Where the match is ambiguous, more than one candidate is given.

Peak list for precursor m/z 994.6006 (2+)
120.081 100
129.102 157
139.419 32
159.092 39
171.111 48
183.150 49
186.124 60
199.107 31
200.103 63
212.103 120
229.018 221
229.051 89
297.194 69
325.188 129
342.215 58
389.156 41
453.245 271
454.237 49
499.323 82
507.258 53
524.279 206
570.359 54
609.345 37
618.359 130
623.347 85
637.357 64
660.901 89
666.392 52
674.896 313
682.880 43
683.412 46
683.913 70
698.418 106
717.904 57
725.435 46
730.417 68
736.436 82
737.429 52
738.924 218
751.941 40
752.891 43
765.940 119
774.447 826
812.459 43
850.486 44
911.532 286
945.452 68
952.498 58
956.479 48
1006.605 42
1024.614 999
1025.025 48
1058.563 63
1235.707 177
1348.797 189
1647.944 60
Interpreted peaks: 186.12 is b2 +GK, 499.32 is b5 +VTI, 570.36 is b6 +A, 698.42 is b7 +Q, 812.46 is b9 +GG, 911.53 is b10 +V, 1024.61 is b11 +L, 1235.71 is b13 +PN, 618.36 is b13 2+, 1348.80 is b14 +I, 674.90 is b14 2+, 738.92 is b15 2+ +Q, 774.45 is b16 2+ +A, 737.43 is b8-H2O, 1006.61 is b11-H2O, 609.35 is b13-H2O 2+, 666.39 is b14-NH3 2+, 730.42 is b15-NH3 2+, 765.94 is b16-NH3 2+, 171.11 is internal AV, 200.10 is internal AQ, 212.10 is internal PN, 325.19 is internal LPN, 453.25 is internal PNIQ, 524.28 is internal PNIQA, 623.35 is internal PNIQAV
Best match: GKVTIAQGGVLPNIQAVLLP (prob. 85%); else another sequence or form (prob. 15%)
PTMs: none | Chemical formula: C91H158N24O25 | Precursor mass error: +1.8 ppm | Explained intensity: 71% | Bond coverage: 11 of 19 | Neutral mass: 1987.187 Da

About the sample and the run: Taxon: Homo sapiens. enzyme=Lys-N. The instrument in this experiment was Orbitrap Eclipse; ions were fragmented by HCD.